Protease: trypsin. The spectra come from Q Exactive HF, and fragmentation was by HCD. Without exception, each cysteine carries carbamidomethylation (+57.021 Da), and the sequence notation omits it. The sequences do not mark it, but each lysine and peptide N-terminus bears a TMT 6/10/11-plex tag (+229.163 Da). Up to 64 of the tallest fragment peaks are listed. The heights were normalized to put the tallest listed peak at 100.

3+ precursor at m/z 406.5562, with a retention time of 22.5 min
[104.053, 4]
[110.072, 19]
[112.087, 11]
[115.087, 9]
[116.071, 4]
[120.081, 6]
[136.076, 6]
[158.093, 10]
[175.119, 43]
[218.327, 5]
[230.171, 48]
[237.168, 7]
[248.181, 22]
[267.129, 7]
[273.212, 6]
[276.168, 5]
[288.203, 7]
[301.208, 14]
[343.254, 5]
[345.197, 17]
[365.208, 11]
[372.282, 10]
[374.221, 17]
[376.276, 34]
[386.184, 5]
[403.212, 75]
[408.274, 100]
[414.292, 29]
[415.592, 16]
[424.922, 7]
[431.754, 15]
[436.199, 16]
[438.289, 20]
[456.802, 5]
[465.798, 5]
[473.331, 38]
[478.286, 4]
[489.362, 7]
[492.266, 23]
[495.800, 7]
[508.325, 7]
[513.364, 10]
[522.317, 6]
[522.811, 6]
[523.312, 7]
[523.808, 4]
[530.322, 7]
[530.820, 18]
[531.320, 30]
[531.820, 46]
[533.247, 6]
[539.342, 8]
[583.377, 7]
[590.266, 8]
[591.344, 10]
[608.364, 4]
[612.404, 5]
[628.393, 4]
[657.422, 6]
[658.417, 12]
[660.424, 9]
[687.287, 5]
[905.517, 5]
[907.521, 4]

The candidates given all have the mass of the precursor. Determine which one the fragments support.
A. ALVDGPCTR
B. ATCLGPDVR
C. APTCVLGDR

Answer: A
For the b and y ions, the match counts are 9 for A, 2 for B and 2 for C.

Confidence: 99%
Identified fragments: imm R-NH3 at 112.087, y1-NH3+ at 158.093, y1+ at 175.119, cleaved tag at 230.171, y4++ at 267.129, a1+ at 273.212, y2+ at 276.168, b1+ at 301.208, b2+ at 414.292, y3+ at 436.199, b3+ at 513.364, y4+ at 533.247, b4+ at 628.393, y6-H2O+ at 687.287